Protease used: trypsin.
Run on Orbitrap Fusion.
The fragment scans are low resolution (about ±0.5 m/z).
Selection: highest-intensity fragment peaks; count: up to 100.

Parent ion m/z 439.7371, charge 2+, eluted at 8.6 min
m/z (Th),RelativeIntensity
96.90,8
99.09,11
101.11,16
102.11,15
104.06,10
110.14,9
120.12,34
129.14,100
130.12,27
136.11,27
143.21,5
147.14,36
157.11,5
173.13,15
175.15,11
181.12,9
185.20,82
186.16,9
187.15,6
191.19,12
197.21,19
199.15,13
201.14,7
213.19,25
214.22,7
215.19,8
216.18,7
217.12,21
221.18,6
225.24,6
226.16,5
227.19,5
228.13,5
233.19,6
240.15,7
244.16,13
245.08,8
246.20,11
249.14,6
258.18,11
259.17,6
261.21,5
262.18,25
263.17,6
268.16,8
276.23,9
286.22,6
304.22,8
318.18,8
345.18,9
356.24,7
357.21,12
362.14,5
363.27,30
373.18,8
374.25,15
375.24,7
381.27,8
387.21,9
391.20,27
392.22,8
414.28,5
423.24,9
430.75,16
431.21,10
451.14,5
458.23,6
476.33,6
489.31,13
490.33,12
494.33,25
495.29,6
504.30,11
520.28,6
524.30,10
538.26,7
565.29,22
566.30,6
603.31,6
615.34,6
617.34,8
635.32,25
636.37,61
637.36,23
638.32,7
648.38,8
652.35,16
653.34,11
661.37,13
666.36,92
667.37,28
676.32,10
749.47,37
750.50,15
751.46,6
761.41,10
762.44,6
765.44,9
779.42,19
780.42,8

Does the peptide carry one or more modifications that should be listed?
The answer is no.

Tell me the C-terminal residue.
K, that is, lysine.

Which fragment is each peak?
y1 = 147.14 | y2 = 262.18 | y3 = 363.27 | y4 = 494.33 | y5 = 565.29 | y6 = 666.36 | y7 = 779.42 | b2 = 213.19 | b6 = 617.34 | y1-H2O = 129.14 | y2-H2O = 244.16 | y3-H2O = 345.18 | y4-H2O = 476.33 | y6-H2O = 648.38 | y7-H2O = 761.41 | a2 = 185.20 | a3 = 286.22 | precursor-H2O^2 = 430.75 | imm(M) = 104.06 | y4 13C = 495.29 | y5 13C = 566.30 | y6 13C = 667.37 | y7 13C = 780.42

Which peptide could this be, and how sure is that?
VLTAMTDK [high, 99%]

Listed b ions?
b2 and b6.

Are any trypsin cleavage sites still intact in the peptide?
There are none.

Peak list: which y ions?
y1, y2, y3, y4, y5, y6 and y7.